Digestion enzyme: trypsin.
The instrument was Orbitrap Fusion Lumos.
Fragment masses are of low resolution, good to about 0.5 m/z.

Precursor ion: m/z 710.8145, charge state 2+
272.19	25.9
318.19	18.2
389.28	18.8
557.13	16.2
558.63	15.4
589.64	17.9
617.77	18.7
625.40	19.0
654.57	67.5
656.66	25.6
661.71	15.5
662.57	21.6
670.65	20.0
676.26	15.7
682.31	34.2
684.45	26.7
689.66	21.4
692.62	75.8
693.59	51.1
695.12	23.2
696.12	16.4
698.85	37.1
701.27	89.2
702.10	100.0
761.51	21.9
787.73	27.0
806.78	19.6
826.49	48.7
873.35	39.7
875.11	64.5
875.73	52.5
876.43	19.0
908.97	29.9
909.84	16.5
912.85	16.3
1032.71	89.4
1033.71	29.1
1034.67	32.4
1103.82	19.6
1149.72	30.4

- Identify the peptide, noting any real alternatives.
  (ac)-AGM(ox)APEGSQFDPR
Conf.: 99%

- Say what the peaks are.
  y5 = 662.57; y9 = 1032.71; y10 = 1103.82; y12++ = 654.57; b3 = 318.19; b4 = 389.28; b10 = 1034.67; b11 = 1149.72; prec-H2O++ = 702.10; y9 isotope = 1033.71

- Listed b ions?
  b3, b4, b10 and b11.